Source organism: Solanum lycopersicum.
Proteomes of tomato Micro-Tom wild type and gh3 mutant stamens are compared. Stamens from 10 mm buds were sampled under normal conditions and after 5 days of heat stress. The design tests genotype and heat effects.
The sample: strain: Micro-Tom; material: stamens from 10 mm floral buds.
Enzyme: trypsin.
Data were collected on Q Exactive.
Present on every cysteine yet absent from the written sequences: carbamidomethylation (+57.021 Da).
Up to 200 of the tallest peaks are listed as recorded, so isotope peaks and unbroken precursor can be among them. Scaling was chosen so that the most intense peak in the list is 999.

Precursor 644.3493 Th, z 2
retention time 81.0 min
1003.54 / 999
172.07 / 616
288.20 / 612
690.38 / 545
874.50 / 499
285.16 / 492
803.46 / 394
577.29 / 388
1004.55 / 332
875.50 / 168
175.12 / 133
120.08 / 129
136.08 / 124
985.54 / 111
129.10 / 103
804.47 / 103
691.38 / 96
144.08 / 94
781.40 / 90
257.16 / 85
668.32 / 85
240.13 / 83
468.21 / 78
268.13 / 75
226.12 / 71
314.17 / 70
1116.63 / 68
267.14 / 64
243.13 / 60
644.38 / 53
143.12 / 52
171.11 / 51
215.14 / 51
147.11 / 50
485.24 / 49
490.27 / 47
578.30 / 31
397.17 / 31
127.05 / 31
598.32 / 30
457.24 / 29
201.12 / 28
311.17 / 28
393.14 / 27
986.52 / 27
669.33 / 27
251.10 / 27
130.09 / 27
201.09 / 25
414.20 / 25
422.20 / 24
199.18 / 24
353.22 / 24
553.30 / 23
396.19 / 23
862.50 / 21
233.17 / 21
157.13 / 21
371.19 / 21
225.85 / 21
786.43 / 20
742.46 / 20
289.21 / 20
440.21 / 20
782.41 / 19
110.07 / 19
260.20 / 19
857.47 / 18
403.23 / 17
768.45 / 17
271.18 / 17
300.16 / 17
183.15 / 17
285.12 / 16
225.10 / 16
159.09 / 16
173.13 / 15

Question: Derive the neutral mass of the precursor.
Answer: From (m/z − 1.00728) × 2 we get 1286.684 Da.

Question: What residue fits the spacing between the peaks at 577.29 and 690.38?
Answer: The gap equals 113.09 and corresponds to leucine or isoleucine (L/I), which has a residue mass of 113.08.

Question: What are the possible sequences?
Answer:
- NGIEALISSDLR: 0.99

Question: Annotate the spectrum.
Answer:
* 143.12 = internal-GI-CO
* 144.08 = a2
* 171.11 = internal-GI
* 172.07 = b2
* 173.13 = internal-IS-CO
* 175.12 = y1
* 201.09 = internal-EA
* 201.12 = internal-IS
* 215.14 = internal-IE-CO
* 243.13 = internal-IE
* 257.16 = a3
* 267.14 = b3-H2O
* 268.13 = b3-NH3
* 271.18 = y2-NH3
* 285.16 = b3
* 288.20 = y2
* 289.21 = y2 13C
* 300.16 = internal-GIE
* 314.17 = internal-IEA
* 371.19 = internal-GIEA
* 396.19 = b4-H2O
* 397.17 = b4-NH3
* 403.23 = y3
* 414.20 = b4
* 457.24 = a5
* 468.21 = b5-NH3
* 485.24 = b5
* 577.29 = y5
* 578.30 = y5 13C
* 598.32 = b6
* 690.38 = y6
* 691.38 = y6 13C
* 803.46 = y7
* 804.47 = y7 13C
* 857.47 = y8-NH3
* 874.50 = y8
* 875.50 = y8 13C
* 985.54 = y9-H2O
* 986.52 = y9-NH3
* 1003.54 = y9
* 1004.55 = y9 13C
* 1116.63 = y10

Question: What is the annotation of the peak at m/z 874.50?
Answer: The ion observed at m/z 874.50 is y8. It represents the last 8 residues (ALISSDLR), charge 1+.

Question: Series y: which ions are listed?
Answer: y1, y2, y3, y5, y6, y7, y8, y9 and y10.

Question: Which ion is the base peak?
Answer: For m/z 1003.54, the assignment is y9: the last 9 residues (EALISSDLR), charge 1+.

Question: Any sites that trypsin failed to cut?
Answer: No.